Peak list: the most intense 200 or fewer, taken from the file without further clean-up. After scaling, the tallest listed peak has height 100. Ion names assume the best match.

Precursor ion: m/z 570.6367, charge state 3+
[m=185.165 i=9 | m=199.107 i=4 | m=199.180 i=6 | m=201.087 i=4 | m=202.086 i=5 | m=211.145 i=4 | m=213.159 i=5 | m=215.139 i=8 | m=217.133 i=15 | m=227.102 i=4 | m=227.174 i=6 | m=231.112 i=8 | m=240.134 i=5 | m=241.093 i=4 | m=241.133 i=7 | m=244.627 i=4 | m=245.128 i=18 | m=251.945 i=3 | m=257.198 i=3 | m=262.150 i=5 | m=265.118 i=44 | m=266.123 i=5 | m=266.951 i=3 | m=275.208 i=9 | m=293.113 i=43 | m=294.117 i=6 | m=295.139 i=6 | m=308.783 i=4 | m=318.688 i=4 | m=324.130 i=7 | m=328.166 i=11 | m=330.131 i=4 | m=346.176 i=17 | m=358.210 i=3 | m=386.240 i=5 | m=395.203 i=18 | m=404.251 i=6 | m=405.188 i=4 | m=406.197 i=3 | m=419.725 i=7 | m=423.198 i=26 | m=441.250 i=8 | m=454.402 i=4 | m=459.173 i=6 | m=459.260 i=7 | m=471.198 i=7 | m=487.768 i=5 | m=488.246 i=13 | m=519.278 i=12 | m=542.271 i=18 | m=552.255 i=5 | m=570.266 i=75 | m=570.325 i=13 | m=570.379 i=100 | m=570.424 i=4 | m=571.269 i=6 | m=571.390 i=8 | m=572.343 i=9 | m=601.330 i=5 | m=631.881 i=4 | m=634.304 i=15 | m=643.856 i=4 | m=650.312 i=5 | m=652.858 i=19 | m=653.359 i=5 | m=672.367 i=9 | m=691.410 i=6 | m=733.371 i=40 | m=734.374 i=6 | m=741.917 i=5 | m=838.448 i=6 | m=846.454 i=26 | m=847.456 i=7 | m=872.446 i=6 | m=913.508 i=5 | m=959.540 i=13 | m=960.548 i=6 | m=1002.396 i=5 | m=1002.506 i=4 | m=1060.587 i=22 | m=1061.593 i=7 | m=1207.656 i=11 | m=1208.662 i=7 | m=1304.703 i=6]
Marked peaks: y2 +KK (275.208), y3 +E (404.251), y4 +D (519.278), y5 +D (634.304), y6 +V (733.371), y7 +L (846.454), y8 +L (959.540), y9 +T (1060.587), y10 +F (1207.656), y11 +P (1304.703), y11^2+ (652.858), b2 +YE (293.113), b3 +L (406.197), b5 +PF (650.312), y2-H2O (257.198), y3-H2O (386.240), y11-H2O^2+ (643.856), a2 (265.118), int. LV-CO (185.165), int. LL-CO (199.180), int. LP (211.145), int. LV (213.159), int. TL (215.139), int. PF-CO (217.133), int. LL (227.174), int. PF (245.128), int. PFT-H2O (328.166), int. VDD (330.131), int. PFT (346.176), int. LPF (358.210), int. VDDE (459.173), int. LPFT (459.260), int. PFTLL (572.343), a2 iso1 (266.123), b2 iso1 (294.117), y11^2+ iso1 (653.359), y6 iso1 (734.374), y7 iso1 (847.456), y8 iso1 (960.548), y9 iso1 (1061.593), y10 iso1 (1208.662)
Suggested sequence: YELPFTLLVDDEKK [99%]
Modifications: none
Molecular formula: C80H124N16O25
Theoretical neutral mass: 1708.8924 Da
Share of listed intensity explained: 51%
Residues whose order the peaks leave open: Y1-E2

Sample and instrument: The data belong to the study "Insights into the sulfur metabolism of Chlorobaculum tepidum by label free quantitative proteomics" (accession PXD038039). Sample from Chlorobaculum tepidum TLS. The sample: material: whole cell lysate; time: 40 hours post incubation. Digest: trypsin. Spectra were acquired by HCD fragmentation.